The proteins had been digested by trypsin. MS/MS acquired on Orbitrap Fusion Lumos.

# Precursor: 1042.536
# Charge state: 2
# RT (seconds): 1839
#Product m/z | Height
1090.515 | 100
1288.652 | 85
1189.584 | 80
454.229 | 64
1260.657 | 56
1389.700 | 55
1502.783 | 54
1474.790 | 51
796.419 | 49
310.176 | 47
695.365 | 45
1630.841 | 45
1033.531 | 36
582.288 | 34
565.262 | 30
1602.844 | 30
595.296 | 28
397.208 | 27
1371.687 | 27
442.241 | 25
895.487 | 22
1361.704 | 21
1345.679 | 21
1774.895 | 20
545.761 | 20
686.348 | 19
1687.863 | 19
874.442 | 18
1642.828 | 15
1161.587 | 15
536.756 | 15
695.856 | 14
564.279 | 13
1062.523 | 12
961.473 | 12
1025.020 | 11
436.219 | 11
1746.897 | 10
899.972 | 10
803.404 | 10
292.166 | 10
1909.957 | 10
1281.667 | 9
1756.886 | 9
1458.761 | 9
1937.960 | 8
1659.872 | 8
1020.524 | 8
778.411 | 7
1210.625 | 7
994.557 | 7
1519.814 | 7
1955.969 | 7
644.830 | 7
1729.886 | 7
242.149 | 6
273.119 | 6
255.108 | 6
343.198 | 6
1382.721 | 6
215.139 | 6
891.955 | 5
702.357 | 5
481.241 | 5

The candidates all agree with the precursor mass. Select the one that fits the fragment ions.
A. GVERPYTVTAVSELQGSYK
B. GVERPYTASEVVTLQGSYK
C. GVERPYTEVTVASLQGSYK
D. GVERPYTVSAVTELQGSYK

GVERPYTASEVVTLQGSYK, candidate B. Ion matches (b and y): 19 for A, 31 for B, 18 for C and 19 for D.

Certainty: secure, 99%
Peaks accounted for:
ion	m/z
int(TL)	215.139
int(LQ)	242.149
int(QGS-H2O)	255.108
int(QGS)	273.119
y2-H2O	292.166
y2	310.176
int(TLQ)	343.198
y3	397.208
y4-H2O	436.219
b4	442.241
y4	454.229
b9²⁺	481.241
b10-H2O²⁺	536.756
b10²⁺	545.761
y5-H2O	564.279
y5-NH3	565.262
y5	582.288
b11²⁺	595.296
b12²⁺	644.830
b13-H2O²⁺	686.348
y6	695.365
b6	702.357
y7-H2O	778.411
y7	796.419
b7	803.404
b8	874.442
y8	895.487
y16²⁺	899.972
b9	961.473
y9	994.557
precursor-H2O²⁺	1033.531
a10	1062.523
b10	1090.515
a11	1161.587
b11	1189.584
y11	1210.625
a12	1260.657
y12	1281.667
b12	1288.652
a13	1361.704
b13-H2O	1371.687
y13	1382.721
b13	1389.700
a14	1474.790
b14	1502.783
a15	1602.844
b15	1630.841
y15	1642.828
a16	1659.872
b16	1687.863
a17	1746.897
b17-H2O	1756.886
b17	1774.895
y17-H2O	1909.957
b18	1937.960